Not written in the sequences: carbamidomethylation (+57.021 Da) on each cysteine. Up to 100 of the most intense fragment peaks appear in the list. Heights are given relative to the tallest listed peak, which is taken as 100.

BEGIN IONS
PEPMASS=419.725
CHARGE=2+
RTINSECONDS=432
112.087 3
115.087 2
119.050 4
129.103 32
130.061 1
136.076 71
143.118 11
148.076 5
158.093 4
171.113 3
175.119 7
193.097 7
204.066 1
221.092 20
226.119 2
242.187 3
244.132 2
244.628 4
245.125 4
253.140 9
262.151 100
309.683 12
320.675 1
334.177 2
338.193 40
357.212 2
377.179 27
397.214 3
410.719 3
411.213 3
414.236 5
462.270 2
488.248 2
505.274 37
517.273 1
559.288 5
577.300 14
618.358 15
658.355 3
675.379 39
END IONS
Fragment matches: 175.119 y1, 262.151 y2, 377.179 y3, 505.274 y4, 253.140 y4(2+), 618.358 y5, 309.683 y5(2+), 675.379 y6, 338.193 y6(2+), 221.092 b2, 334.177 b3, 462.270 b4, 577.300 b5, 158.093 y1-NH3, 245.125 y2-NH3, 488.248 y4-NH3, 244.132 y4-H2O(2+), 244.628 y4-NH3(2+), 658.355 y6-NH3, 559.288 b5-H2O, 193.097 a2, 410.719 parent-H2O(2+), 411.213 parent-NH3(2+), 143.118 internal-GL-CO, 171.113 internal-GL, 242.187 internal-LK, 357.212 internal-LKD, 414.236 internal-GLKD, 112.087 immonium R-NH3, 136.076 immonium Y
Peptide matches:
1. YGLKDSR (near certain, 99%)
PTMs: none | Formula: C36H59N11O12 | Calculated monoisotopic mass: 837.4345 Da | Bonds covered: 6 of 6 | Neutral mass: 837.435 Da | Stretches of unproven order: none

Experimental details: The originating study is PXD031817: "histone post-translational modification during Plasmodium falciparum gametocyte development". The sample material stems from Plasmodium falciparum 3D7. Conditions of this sample: strain: 3D7; material: gametocytes; extract: acid-extracted histones, in-gel digest. Protein cleavage by trypsin. Instrument used: Q Exactive Plus.